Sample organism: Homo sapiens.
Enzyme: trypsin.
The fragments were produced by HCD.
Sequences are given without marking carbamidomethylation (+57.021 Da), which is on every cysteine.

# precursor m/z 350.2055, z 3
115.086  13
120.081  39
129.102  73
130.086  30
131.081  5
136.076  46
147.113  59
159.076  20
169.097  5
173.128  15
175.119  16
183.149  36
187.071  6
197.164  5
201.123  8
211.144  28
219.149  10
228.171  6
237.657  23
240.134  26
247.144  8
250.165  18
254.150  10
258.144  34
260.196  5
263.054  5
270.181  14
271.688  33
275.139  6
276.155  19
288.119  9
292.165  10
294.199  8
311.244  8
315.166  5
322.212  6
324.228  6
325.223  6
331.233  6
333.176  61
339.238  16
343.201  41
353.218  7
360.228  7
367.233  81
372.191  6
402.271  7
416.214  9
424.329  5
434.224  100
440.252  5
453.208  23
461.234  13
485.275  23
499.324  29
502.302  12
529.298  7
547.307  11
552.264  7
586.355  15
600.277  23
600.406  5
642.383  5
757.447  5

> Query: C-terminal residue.
Lysine [K].

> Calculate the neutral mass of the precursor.
1047.595 Da, from (m/z − 1.00728) × 3.

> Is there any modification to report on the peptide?
No modifications to list.

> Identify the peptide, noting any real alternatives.
YKPLITGEK
Match confidence: 0.99

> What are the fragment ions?
y_1-H2O	129.102
y_1-NH3	130.086
Y immonium	136.076
y_1	147.113
y_2-H2O	258.144
b_2-NH3	275.139
y_2	276.155
int(TGE)	288.119
b_2	292.165
y_3-H2O	315.166
int(PLI)	324.228
y_3	333.176
int(KPL)	339.238
b_3-NH3	372.191
y_4-H2O	416.214
y_4	434.224
b_4-NH3	485.275
b_4	502.302
y_5-H2O	529.298
y_5	547.307
y_6-H2O	642.383
y_7	757.447

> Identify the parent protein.
Serine/threonine-protein kinase Nek1 (NEK1, Q96PY6), residues 843 to 851.

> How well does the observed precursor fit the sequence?
Since the calculated m/z is 350.2061, the error works out to -1.7 ppm.

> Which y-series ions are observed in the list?
y1, y2, y3, y4, y5 and y7.

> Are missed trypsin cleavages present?
No site was missed.